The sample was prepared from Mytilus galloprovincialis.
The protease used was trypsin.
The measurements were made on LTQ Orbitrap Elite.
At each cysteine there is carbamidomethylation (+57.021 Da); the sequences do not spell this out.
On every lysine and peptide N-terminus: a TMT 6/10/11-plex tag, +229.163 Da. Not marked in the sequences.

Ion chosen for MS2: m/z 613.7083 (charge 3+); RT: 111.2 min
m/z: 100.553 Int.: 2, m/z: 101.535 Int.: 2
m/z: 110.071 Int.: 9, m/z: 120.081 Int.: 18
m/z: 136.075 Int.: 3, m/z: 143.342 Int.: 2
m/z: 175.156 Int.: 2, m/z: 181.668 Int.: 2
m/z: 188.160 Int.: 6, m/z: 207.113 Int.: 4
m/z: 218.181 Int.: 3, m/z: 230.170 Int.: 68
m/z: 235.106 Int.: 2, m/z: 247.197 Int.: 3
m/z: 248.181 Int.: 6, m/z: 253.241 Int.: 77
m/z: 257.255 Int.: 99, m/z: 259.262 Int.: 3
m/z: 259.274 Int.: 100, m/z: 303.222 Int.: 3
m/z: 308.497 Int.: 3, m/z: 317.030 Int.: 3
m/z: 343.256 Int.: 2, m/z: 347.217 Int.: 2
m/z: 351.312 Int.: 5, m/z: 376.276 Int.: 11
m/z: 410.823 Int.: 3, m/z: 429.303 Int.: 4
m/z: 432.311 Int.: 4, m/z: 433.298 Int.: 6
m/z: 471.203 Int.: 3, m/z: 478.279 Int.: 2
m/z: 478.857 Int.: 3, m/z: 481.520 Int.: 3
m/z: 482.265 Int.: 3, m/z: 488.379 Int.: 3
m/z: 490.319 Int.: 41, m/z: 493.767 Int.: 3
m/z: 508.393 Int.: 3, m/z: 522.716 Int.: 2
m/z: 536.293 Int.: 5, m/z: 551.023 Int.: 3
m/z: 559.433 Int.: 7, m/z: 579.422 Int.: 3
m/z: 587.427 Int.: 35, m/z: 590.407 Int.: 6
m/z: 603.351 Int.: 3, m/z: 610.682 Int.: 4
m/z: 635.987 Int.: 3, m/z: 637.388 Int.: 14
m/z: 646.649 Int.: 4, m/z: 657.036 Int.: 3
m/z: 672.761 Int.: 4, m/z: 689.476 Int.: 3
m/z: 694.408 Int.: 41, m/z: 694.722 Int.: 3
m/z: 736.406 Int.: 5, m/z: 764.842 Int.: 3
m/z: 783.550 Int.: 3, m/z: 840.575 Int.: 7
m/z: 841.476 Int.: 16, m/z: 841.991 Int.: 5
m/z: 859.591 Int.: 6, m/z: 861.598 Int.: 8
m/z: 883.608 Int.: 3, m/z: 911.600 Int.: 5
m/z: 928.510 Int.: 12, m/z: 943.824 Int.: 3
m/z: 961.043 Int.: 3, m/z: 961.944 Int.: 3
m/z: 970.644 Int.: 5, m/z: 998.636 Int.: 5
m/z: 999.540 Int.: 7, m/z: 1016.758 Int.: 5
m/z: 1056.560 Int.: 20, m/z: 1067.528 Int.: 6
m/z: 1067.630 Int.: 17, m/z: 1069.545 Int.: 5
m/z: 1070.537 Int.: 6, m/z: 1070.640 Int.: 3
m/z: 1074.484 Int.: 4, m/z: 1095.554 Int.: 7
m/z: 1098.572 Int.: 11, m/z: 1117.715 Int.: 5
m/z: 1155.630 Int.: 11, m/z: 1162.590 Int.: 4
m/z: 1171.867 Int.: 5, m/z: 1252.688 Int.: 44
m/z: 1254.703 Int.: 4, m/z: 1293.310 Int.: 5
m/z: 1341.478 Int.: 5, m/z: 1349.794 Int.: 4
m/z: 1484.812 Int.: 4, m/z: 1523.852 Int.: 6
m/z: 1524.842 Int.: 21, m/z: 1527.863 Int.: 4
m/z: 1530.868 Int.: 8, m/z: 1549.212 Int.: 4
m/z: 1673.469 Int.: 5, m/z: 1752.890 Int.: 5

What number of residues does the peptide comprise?
Residue count: 12.

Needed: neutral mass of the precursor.
1838.103 Da = 3 × (m/z − 1.00728).

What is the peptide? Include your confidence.
KPVGASFGFGGK
Estimated confidence: 99%
Competing matches: none in contention

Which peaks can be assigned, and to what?
376.276 y1 +K | 433.298 y2 +G | 490.319 y3 +G | 637.388 y4 +F | 694.408 y5 +G | 841.476 y6 +F | 928.510 y7 +S | 999.540 y8 +A | 1056.560 y9 +G | 1155.630 y10 +V | 1252.688 y11 +P | 587.427 b1 +K | 783.550 b3 +PV | 840.575 b4 +G | 911.600 b5 +A | 998.636 b6 +S | 1349.794 b9 +FGF | 559.433 a1 | 883.608 a5 | 970.644 a6 | 120.081 imm F | 230.170 cleaved tag

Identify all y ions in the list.
y1, y2, y3, y4, y5, y6, y7, y8, y9, y10 and y11.

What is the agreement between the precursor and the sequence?
The calculated m/z is 613.7080, so the error is +0.4 ppm.

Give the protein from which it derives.
Protein transport protein Sec31A (MGAL_10B003759, A0A8B6DRZ8), residues 383 to 394.

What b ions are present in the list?
b1, b3, b4, b5, b6 and b9.